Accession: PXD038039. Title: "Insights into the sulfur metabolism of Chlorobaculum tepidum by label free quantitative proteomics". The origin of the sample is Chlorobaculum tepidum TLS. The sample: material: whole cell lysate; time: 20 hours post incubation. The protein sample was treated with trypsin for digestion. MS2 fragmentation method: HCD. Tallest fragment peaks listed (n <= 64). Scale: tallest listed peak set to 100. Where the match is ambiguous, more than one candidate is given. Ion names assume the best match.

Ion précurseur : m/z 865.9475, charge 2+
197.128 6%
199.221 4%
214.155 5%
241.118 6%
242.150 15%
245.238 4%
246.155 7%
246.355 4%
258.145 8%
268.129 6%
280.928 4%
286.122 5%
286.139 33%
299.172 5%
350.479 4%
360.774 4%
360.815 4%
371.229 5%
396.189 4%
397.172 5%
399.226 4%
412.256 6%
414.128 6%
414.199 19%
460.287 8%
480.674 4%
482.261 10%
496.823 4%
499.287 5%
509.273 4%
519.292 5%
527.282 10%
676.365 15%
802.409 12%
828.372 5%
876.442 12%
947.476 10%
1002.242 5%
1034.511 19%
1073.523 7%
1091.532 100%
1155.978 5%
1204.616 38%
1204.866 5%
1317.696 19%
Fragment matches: y2 +AR at 246.155, y4 +TI at 460.287, y6 +SE at 676.365, y8 +AE at 876.442, y9 +A at 947.476, y10 +S at 1034.511, y11 +G at 1091.532, y12 +I at 1204.616, y13 +L at 1317.696, b3 +DGL at 286.139, b4 +Q at 414.199, b5 +L at 527.282, y11-18 at 1073.523, b3-18 at 268.129, b4-18 at 396.189, b4-17 at 397.172, b5-18 at 509.273, a3 at 258.145, a5 at 499.287, internal LQ-28 at 214.155, internal LQ at 242.150, internal GLQ at 299.172, internal LIGS at 371.229, internal GLQL at 412.256
Proposed sequence: DGLQLIGSAAESETIAR - 99%
Mods: none
Elemental formula: C72H123N21O28
Monoisotopic mass: 1729.8846 Da
Matched intensity: 77%
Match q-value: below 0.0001
Protein: Glycerol kinase (glpK, Q8KFY5)
Position in protein: 305-321
Species: Chlorobaculum tepidum
Precursor neutral mass: 1729.880 Da
Stretches of unproven order: D1-L3, A10-E11, S12-E13, T14-I15, A16-R17